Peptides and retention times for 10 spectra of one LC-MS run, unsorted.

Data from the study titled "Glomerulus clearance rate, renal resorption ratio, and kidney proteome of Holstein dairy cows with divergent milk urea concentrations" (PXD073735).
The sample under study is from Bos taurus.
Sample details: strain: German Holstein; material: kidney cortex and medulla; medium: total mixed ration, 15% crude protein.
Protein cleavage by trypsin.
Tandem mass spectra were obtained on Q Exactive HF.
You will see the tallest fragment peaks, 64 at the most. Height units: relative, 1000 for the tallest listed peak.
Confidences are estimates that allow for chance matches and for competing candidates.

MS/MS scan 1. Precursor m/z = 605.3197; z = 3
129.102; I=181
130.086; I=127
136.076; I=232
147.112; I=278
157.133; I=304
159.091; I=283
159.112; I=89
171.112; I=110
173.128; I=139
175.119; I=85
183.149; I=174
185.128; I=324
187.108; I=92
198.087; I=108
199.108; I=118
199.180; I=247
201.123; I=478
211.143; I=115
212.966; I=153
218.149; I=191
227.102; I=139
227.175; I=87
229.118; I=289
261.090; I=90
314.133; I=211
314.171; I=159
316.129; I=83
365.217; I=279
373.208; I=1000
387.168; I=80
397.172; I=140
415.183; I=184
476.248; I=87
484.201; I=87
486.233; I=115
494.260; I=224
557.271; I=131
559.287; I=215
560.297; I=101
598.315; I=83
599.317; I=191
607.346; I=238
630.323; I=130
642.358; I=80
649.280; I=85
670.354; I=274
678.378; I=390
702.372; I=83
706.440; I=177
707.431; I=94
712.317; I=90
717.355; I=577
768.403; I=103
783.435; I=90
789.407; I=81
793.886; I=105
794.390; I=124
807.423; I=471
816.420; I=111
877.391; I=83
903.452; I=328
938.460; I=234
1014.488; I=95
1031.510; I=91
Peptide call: LAEWVAIQSVSAWPEK, secure, 99%
Labelled peaks:
129.102  y1-H2O
130.086  y1-NH3
147.112  y1
157.133  a2
159.091  Imm-W
185.128  b2
187.108  y3(2+)
314.171  b3
373.208  y3
387.168  int AEW
486.233  int AEWV
559.287  y4
599.317  b5
630.323  y5
642.358  a6
670.354  b6
717.355  y6
783.435  b7
816.420  y7
903.452  y8
1014.488  y9-NH3
1031.510  y9
Probably co-isolated: VEPTDTSFMEAIEFAK/3 at m/z 605.62, with y2 218.149, b2 229.118, y3 365.217, y4 494.260, y5 607.346, y6 678.378, y7 807.423, b8 877.391, y8 938.460
Retention time: 81.8 min

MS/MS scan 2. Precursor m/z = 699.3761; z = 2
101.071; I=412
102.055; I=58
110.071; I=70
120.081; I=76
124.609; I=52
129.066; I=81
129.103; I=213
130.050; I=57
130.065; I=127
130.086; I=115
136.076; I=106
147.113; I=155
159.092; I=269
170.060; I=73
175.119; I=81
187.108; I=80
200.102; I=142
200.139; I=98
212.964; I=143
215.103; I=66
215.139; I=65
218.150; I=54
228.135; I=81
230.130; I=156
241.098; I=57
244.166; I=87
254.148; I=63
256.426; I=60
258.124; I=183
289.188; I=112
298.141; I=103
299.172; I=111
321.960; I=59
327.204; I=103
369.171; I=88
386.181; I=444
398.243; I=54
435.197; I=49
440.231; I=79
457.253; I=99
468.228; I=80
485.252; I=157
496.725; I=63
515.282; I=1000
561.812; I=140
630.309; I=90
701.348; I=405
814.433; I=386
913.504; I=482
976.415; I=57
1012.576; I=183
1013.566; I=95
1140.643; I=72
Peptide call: WAQVVLADPEAAK, secure, 99%
Labelled peaks:
101.071  Imm-Q
102.055  Imm-E
129.103  y1-H2O
130.086  y1-NH3
147.113  y1
159.092  Imm-W
200.102  int AQ
200.139  y2-H2O
218.150  y2
228.135  int QV
230.130  a2
258.124  b2
289.188  y3
298.141  int PEA
299.172  int AQV
327.204  int QVV
386.181  b3
398.243  int AQVV
457.253  y9(2+)
468.228  b4-NH3
485.252  b4
515.282  y5
561.812  y11-H2O(2+)
630.309  y6
701.348  y7
814.433  y8
913.504  y9
1012.576  y10
Retention time: 61.5 min

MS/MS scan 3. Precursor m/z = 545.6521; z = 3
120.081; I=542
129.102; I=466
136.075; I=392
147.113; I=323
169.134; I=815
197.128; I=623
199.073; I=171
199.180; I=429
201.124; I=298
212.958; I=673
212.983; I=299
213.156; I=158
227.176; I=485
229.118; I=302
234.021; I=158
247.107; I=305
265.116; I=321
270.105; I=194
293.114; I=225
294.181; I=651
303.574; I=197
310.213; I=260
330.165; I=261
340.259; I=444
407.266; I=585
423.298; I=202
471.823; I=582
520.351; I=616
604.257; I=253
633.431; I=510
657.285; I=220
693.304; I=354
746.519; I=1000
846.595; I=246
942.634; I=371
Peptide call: EYLDTAPVLILIFK, secure, 99%
Labelled peaks:
120.081  Imm-F
129.102  y1-H2O
136.075  Imm-Y
147.113  y1
169.134  int PV-CO
197.128  int PV
199.180  int LI-CO
201.124  int LD-CO
227.176  int LI
229.118  int LD
265.116  a2
293.114  b2
294.181  y2
310.213  int PVL
330.165  int LDT
340.259  int LIL
407.266  y3
423.298  y7(2+)
471.823  y8(2+)
520.351  y4
604.257  b5-H2O
633.431  y5
693.304  b6
746.519  y6
942.634  y8
Retention time: 90.3 min

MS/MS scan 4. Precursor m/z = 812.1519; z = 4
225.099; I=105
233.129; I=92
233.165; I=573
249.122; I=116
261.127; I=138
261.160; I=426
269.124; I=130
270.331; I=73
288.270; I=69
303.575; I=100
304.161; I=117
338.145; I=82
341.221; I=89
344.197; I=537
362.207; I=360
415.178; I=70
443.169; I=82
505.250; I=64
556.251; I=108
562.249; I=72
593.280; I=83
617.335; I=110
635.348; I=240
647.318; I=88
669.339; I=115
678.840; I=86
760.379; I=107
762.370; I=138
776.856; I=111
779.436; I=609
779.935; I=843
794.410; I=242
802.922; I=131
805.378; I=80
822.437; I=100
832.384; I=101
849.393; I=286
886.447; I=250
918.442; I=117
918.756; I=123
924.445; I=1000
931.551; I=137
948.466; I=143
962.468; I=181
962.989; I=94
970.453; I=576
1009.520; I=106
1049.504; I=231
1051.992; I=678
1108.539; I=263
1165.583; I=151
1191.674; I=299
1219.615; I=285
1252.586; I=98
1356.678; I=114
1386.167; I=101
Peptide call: IFTLPGNC[Propionamide]LIYPAHDYHGLTVSTVEEER, secure, 99%
Labelled peaks:
233.165  a2
249.122  int FT
261.160  b2
269.124  int PGN
304.161  y2
344.197  b3-H2O
362.207  b3
443.169  int PGNC[Propionamide]
556.251  int PGNC[Propionamide]L
562.249  y4
647.318  y17(3+)
669.339  int PGNC[Propionamide]LI
678.840  y12(2+)
760.379  y13(2+)
762.370  y6
832.384  y7-NH3
849.393  y7
924.445  y24(3+)
948.466  y8
970.453  y17(2+)
1049.504  y9
1051.992  y18(2+)
1108.539  y19(2+)
1219.615  y11
1356.678  y12
1386.167  y24(2+)
Retention time: 87.3 min

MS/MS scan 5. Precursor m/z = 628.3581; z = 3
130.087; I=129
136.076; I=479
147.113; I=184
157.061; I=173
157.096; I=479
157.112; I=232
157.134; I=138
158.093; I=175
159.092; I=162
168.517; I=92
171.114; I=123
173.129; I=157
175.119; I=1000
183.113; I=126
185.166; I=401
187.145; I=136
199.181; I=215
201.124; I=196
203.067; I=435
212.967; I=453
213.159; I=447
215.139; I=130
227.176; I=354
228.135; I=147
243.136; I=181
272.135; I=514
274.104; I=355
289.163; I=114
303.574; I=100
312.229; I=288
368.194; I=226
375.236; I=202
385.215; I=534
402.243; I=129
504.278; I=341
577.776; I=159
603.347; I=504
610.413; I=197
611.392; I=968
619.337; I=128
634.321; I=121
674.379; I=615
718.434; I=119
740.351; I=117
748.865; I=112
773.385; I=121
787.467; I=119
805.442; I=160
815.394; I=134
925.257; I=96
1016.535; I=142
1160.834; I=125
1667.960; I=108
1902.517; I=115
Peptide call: VLVIGLGNTGGDIAVELSR, secure, 99%
Labelled peaks:
158.093  y1-NH3
175.119  y1
185.166  a2
213.159  b2
228.135  int GLG
312.229  b3
375.236  y3
504.278  y4
603.347  y5
674.379  y6
787.467  y7
1016.535  y10
Retention time: 83.5 min

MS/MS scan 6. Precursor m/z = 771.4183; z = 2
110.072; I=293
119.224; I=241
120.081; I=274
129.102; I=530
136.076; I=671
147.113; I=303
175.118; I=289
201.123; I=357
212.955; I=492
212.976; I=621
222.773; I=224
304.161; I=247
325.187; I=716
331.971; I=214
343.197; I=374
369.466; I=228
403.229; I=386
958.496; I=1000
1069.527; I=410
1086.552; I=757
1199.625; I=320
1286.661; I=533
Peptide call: AAISLQGEQLQVER, secure, 99%
Labelled peaks:
175.118  y1
201.123  int IS
304.161  y2
325.187  b4-H2O
343.197  b4
403.229  y3
958.496  y8
1069.527  y9-NH3
1086.552  y9
1199.625  y10
1286.661  y11
Retention time: 56.1 min

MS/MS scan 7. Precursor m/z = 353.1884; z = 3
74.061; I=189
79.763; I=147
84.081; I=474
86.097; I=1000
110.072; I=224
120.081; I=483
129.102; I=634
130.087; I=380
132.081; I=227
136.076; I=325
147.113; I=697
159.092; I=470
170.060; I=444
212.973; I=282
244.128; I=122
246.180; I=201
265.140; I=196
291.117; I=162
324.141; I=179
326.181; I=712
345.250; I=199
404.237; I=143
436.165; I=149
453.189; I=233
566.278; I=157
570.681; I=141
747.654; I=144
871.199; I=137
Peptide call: WHELM[Oxidation]VVK, secure, 99%
Labelled peaks:
74.061  y1(2+)
84.081  Imm-K-NH3
86.097  Imm-L/I
110.072  Imm-H
129.102  y1-H2O
130.087  y1-NH3
147.113  y1
159.092  Imm-W
246.180  y2
324.141  b2
345.250  y3
453.189  b3
566.278  b4
Retention time: 46.7 min

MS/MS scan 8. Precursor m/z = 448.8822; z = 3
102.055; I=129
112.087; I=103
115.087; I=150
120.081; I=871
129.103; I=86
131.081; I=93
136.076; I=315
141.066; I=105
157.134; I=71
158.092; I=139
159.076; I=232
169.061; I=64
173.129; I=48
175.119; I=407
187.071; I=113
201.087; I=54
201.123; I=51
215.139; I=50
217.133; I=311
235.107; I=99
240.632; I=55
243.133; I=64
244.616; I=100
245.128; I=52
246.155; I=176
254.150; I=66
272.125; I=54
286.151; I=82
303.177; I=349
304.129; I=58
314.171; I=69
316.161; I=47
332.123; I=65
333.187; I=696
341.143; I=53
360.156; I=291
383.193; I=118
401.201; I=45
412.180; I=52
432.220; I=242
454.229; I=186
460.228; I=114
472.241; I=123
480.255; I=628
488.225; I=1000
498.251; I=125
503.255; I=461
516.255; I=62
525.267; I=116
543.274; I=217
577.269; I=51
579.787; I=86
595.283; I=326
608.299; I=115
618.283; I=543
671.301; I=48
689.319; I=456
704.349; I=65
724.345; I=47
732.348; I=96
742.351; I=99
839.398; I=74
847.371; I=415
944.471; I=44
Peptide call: EGYRPFDFSAR, secure, 99%
Labelled peaks:
102.055  a1
112.087  Imm-R-NH3
120.081  Imm-F
136.076  Imm-Y
158.092  y1-NH3
159.076  a2
169.061  b2-H2O
175.119  y1
187.071  b2
217.133  int PF-CO
235.107  int FS
240.632  y4(2+)
244.616  b4-H2O(2+)
245.128  int PF
246.155  y2
316.161  y3-NH3
332.123  b3-H2O
333.187  y3
360.156  int PFD
480.255  y4
488.225  b4-H2O
498.251  y8(2+)
516.255  int RPFD
577.269  y5-H2O
579.787  y9(2+)
595.283  y5
608.299  y10(2+)
724.345  y6-H2O
732.348  b6-H2O
742.351  y6
839.398  y7
847.371  b7-H2O
Probably co-isolated: ASLEAAIADAEQR/3 at m/z 448.90, with y2 303.177, b4 401.201, y3 432.220, b5 472.241, y4 503.255, b6 543.274, y5 618.283, y6 689.319
Retention time: 58.6 min

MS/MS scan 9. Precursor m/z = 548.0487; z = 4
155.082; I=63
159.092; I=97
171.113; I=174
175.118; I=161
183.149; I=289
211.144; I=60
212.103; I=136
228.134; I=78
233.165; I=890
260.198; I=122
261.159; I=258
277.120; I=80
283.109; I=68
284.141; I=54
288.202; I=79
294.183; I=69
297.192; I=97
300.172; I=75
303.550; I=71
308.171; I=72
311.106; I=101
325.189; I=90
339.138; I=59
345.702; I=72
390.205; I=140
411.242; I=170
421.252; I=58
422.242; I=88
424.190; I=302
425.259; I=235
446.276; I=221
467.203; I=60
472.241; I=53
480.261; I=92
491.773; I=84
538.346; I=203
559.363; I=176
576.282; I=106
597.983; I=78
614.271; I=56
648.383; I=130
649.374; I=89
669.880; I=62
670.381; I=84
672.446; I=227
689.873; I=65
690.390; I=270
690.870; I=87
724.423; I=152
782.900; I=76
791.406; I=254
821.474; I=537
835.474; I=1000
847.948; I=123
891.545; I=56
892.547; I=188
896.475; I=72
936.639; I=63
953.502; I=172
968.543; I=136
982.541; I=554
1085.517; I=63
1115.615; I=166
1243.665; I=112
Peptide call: LGLGGPIGSGHQFFPWIHIR, secure, 99%
Labelled peaks:
159.092  Imm-W
171.113  b2
175.118  y1
212.103  int GGP
228.134  int GLG
261.159  y4-NH3(2+)
288.202  y2
325.189  int LGGP
339.138  int GSGH
411.242  y6(2+)
425.259  y3
538.346  y4
597.983  y15(3+)
690.870  y10(2+)
724.423  y5
782.900  y13-NH3(2+)
791.406  y13(2+)
821.474  y6
847.948  y14(2+)
896.475  y15(2+)
953.502  y17(2+)
968.543  y7
1115.615  y8
1243.665  y9
Retention time: 89.0 min

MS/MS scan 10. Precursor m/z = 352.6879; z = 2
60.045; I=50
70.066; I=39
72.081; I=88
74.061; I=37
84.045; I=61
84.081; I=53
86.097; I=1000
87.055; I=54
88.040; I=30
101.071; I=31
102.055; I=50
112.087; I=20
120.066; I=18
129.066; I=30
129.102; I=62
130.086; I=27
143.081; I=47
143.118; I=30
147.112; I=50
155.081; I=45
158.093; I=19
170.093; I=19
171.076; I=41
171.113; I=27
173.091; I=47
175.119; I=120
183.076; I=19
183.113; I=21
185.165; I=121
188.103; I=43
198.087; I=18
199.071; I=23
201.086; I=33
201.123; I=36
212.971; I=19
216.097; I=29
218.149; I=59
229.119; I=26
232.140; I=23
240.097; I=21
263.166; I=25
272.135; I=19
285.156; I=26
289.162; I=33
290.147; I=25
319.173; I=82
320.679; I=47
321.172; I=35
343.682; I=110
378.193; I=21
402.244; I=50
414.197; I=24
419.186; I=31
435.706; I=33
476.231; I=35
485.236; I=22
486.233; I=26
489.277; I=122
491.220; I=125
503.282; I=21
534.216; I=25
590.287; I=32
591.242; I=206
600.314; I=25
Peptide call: QSGLSGR, probable, 90%
Labelled peaks:
60.045  Imm-S
84.045  Imm-Q-NH3
86.097  Imm-L/I
101.071  a1
112.087  Imm-R-NH3
143.118  int GL-CO
158.093  y1-NH3
171.113  int GL
175.119  y1
183.113  int LS-H2O
188.103  a2
198.087  b2-H2O
199.071  b2-NH3
201.123  int LS
216.097  b2
232.140  y2
319.173  y3
343.682  precursor-H2O(2+)
489.277  y5
Retention time: 10.1 min